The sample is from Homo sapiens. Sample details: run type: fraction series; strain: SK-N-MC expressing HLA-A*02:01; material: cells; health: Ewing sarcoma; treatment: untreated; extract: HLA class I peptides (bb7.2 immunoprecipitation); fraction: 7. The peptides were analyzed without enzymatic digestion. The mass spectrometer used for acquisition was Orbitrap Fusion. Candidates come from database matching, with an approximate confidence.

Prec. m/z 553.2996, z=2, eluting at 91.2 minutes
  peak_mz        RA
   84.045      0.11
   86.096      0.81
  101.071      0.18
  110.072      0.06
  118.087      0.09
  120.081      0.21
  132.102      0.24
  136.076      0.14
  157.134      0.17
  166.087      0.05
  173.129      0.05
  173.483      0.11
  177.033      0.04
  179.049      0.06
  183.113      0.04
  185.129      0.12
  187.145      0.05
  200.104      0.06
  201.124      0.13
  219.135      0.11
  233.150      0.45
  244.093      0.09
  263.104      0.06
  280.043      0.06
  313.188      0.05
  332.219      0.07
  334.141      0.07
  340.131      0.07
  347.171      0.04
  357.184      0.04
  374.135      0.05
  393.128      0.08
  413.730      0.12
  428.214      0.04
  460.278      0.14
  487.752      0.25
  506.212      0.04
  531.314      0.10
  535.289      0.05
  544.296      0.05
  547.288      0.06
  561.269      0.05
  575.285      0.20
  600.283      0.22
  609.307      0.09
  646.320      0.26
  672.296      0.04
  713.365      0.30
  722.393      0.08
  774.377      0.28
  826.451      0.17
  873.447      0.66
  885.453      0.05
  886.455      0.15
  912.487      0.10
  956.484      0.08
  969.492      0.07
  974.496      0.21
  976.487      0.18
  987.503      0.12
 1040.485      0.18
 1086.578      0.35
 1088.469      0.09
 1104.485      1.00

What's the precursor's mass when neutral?
That works out to 1104.585 Da: (m/z − 1.00728) × 2.

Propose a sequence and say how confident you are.
ALQDFAQVTL
Confidence in the match: near certain

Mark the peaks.
84.045,Imm-Q-17
86.096,Imm-L/I
101.071,Imm-Q
120.081,Imm-F
132.102,y1
157.134,a2
173.129,internal-VT-28
183.113,internal-VT-18
185.129,b2
200.104,internal-AQ
201.124,internal-VT
233.150,y2
244.093,internal-QD
263.104,internal-DF
313.188,b3
332.219,y3
334.141,internal-DFA
347.171,internal-FAQ
428.214,b4
460.278,y4
531.314,y5
544.296,prec-18^2
547.288,a5
575.285,b5
646.320,b6
774.377,b7
873.447,b8
956.484,b9-18
974.496,b9

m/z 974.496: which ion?
m/z 974.496: b9, the first 9 residues (ALQDFAQVT), charge 1+.

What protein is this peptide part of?
Cytoplasmic FMR1-interacting protein 2 (CYFIP2, Q96F07), residues 482 to 491.